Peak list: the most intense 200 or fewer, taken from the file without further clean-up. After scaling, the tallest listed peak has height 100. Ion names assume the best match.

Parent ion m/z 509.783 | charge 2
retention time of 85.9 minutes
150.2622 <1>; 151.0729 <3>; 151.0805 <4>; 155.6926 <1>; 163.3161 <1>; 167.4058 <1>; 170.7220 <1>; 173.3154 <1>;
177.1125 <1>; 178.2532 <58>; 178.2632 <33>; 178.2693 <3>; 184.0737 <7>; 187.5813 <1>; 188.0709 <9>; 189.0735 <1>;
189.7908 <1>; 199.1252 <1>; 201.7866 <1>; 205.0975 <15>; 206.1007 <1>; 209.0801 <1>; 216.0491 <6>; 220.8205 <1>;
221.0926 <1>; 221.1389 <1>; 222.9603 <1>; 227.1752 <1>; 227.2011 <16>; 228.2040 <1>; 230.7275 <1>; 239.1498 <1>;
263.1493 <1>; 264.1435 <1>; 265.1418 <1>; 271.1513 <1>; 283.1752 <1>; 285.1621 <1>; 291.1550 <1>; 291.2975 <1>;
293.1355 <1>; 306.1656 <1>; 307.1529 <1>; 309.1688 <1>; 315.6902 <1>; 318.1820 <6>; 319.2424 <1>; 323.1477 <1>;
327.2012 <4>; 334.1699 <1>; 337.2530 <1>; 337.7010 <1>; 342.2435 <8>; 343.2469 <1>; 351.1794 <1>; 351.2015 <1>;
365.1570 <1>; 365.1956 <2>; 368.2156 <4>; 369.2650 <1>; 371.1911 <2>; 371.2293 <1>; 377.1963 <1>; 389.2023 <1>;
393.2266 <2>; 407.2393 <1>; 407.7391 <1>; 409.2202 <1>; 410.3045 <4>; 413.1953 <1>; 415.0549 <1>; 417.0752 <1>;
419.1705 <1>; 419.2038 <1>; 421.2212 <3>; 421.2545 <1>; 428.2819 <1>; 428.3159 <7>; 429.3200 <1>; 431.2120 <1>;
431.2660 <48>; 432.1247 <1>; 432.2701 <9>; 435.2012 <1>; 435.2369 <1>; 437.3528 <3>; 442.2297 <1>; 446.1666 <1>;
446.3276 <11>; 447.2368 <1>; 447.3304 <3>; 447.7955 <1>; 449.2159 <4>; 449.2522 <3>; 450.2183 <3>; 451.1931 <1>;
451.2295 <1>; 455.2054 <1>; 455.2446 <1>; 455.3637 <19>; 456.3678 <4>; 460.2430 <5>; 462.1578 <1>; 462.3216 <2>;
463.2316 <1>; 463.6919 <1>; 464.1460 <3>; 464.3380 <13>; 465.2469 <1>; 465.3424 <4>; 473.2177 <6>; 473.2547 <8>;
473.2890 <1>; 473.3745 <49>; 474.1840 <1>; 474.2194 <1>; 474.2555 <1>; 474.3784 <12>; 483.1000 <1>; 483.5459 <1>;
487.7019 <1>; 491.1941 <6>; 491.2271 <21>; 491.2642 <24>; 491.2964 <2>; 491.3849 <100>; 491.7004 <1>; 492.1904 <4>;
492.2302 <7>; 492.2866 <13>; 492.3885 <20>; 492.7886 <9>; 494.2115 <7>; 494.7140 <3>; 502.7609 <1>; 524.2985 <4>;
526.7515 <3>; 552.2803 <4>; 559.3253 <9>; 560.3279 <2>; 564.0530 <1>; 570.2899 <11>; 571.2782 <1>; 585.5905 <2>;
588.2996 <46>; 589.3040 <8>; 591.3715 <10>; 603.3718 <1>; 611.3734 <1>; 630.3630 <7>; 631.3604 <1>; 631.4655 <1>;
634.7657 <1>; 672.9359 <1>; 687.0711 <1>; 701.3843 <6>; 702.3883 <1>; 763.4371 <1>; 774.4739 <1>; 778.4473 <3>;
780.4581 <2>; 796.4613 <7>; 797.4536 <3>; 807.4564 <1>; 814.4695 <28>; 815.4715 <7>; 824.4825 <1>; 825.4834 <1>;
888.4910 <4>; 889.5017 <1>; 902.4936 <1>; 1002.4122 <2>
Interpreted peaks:
ion	m/z
y1	205.10
y2	318.18
y3	431.27
y4	559.33
y5	630.36
b4	389.20
b5	460.24
b6	588.30
b7	701.38
b8	814.47
b4-18	371.19
b5-18	442.23
b6-18	570.29
b6-17	571.28
b8-18	796.46
y1 13C	206.10
y3 13C	432.27
y4 13C	560.33
b6 13C	589.30
y5 13C	631.36
b7 13C	702.39
b8 13C	815.47
Likeliest peptide: TSSIAQLLW
Est. probability: 99%
Formula: C47H75N11O14
Matched intensity: 25%
Bond coverage: 5 of 8
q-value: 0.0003
Neutral mass: 1017.551 Da
Stretches of unproven order: T1-I4

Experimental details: Taxon: Homo sapiens. The sample: material: brain tumor tissue; clinical group: medulloblastoma; extract: HLA class I immunoprecipitation (W6/32). The peptides under study were measured in the absence of a protease digestion step. Fragment spectra were generated by CID and measured on Orbitrap Fusion Lumos.